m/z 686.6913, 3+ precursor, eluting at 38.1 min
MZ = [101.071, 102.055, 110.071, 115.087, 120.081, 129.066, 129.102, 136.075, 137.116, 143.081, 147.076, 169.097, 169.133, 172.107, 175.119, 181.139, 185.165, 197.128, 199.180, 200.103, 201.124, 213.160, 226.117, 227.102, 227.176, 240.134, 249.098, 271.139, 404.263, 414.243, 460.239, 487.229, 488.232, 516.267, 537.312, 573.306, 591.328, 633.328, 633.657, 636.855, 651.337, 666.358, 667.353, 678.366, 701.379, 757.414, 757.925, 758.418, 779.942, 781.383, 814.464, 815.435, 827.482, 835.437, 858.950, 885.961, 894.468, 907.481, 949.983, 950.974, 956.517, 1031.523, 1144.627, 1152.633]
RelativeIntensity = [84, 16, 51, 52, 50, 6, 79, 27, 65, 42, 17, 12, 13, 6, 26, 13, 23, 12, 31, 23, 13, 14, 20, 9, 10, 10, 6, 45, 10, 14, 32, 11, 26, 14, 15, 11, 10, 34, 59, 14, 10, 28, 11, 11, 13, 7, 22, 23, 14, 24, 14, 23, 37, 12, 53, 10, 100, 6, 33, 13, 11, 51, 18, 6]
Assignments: 175.119 (y(1) +R), 537.312 (y(4) +KSF), 666.358 (y(5) +E), 781.383 (y(6) +D), 894.468 (y(7) +L), 1031.523 (y(8) +H), 516.267 (y(8)²⁺), 636.855 (y(10)²⁺ +KI), 701.379 (y(11)²⁺ +E), 757.925 (y(12)²⁺ +L), 815.435 (y(13)²⁺ +D), 858.950 (y(14)²⁺ +S), 143.081 (b(2) +AA), 271.139 (b(3) +Q), 885.961 (y(15)-NH3²⁺), 949.983 (y(16)-NH3²⁺), 115.087 (a(2)), 172.107 (int. AQ-CO), 200.103 (int. AQ), 101.071 (Q immonium), 102.055 (E immonium), 110.071 (H immonium), 120.081 (F immonium)
Candidate: AAQASDLEKIHLDEKSFR - 0.99
Mods: none
Elemental formula: C89H144N26O30
Precursor mass error: -1.0 ppm
Share of listed intensity explained: 50%
Backbone bonds with an ion: 13 of 17
Observed mass: 2057.052 Da
Order not shown by the fragments: K9-I10, K15-F17

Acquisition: Sampled organism(s): Homo sapiens. Proteins were cut into peptides with trypsin. Fragmented using HCD.